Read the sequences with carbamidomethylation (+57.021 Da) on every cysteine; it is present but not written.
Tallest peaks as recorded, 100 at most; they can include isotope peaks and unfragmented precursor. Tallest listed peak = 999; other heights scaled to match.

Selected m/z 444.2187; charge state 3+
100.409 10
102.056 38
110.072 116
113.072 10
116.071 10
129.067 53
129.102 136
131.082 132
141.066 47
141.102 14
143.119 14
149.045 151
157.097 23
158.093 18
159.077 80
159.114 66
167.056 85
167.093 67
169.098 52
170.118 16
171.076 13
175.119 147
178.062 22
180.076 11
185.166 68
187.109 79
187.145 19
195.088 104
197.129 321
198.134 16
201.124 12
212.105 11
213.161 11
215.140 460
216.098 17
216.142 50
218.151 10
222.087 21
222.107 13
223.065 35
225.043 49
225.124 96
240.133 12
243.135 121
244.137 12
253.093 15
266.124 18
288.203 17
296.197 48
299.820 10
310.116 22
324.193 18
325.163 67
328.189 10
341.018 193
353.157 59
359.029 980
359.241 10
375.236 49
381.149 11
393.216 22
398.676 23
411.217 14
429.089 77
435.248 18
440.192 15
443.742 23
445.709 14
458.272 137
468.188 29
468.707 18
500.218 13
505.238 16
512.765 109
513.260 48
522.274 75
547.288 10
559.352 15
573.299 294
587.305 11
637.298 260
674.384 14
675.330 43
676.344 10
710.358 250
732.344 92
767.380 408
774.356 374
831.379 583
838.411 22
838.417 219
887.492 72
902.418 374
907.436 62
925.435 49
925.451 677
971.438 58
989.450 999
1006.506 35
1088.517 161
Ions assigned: 989.450 (y9); 925.451 (y9-CH4SO); 831.379 (y7); 215.140 (a2); 767.380 (y7-CH4SO); 902.418 (y8); 774.356 (y6); 573.299 (y5-CH4SO); 637.298 (y5); 710.358 (y6-CH4SO); 838.417 (y8-CH4SO); 1088.517 (y10); 175.119 (y1); 458.272 (y4-CH4SO); 131.082 (internal-SA-CO); 243.135 (b2); 110.072 (imm(H)); 195.088 (internal-GH); 225.124 (b2-H2O); 159.077 (internal-SA); 187.109 (internal-VS); 522.274 (y4); 185.166 (internal-LV-CO); 167.093 (internal-GH-CO); 159.114 (internal-VS-CO); 353.157 (internal-SAGH); 971.438 (y9-H2O); 129.067 (internal-AG); 169.098 (internal-VS-H2O); 216.142 (a2 isotope); 375.236 (y3); 141.066 (internal-SA-H2O); 102.056 (a1); 310.116 (internal-GHD); 324.193 (b3-H2O); 266.124 (internal-AGH); 158.093 (y1-NH3); 288.203 (y2); 216.098 (internal-SAG); 253.093 (internal-HD); 244.137 (b2 isotope); 201.124 (internal-SL); 213.161 (internal-LV); 676.344 (b7-H2O)
Peptide: ELVSAGHDM[+15.9949]SLR
Confidence: high, 99%
PTMs: oxidation on M9
Elemental formula: C54H91N17O20S
Calculated monoisotopic mass: 1329.6347 Da
Mass error: -0.3 ppm
Share of listed intensity explained: 68%
Cleavages seen: 10 of 11
Observed mass: 1329.634 Da

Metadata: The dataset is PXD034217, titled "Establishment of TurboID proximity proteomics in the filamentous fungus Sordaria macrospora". Origin (species): Sordaria macrospora. Experimental condition: material: mycelium; medium: Sordaria Westergaard's medium with 50 nM biotin and 40 mg/L arginine; time: 4 days growth; treatment: biotin boost 10 µM, 30 min; extract: biotin affinity purification (Strep-Tactin). The digestion used trypsin. Instrument = Q Exactive HF. These are deconvoluted peaks, so an ion of higher charge, the precursor included, can appear at its 1+ m/z.